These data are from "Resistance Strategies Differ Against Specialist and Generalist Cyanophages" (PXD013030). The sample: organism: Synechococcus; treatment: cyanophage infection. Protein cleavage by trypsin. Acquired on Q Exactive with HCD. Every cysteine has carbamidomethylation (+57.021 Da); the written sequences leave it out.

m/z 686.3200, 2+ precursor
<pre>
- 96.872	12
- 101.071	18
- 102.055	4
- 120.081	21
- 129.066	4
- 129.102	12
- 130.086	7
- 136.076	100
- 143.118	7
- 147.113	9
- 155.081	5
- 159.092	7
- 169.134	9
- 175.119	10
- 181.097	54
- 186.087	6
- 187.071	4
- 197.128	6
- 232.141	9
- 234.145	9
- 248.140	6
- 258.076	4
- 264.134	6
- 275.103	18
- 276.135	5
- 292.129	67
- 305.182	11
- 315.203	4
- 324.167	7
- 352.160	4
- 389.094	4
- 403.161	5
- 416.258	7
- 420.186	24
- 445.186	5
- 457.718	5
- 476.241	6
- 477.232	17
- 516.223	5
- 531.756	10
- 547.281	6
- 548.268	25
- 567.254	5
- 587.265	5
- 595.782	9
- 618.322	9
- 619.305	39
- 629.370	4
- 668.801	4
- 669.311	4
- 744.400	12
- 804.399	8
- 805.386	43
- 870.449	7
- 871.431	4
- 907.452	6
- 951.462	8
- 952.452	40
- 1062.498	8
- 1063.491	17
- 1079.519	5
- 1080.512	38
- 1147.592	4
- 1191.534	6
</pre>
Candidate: YQQFWAAGN(deam)ASK
How sure: 0.95
Monoisotopic mass: 1370.6255 Da
Precursor mass error: -0.0 ppm
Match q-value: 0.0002
Precursor neutral mass: 1370.625 Da
Order not shown by the fragments: Y1-Q2, G8-N9
Fragment ions:
101.071	imm. Q
120.081	imm. F
129.066	int AG
129.102	y1-H2O
130.086	y1-NH3
136.076	imm. Y
147.113	y1
159.092	imm. W
187.071	int N(deam)A
234.145	y2
248.140	int QF-CO
264.134	a2
275.103	b2-NH3
276.135	int QF
292.129	b2
305.182	y3
403.161	b3-NH3
420.186	b3
477.232	y5
531.756	y10-H2O^2+
548.268	y6
567.254	b4
595.782	y11-H2O^2+
619.305	y7
805.386	y8
952.452	y9
1062.498	y10-H2O
1063.491	y10-NH3
1080.512	y10
1191.534	y11-NH3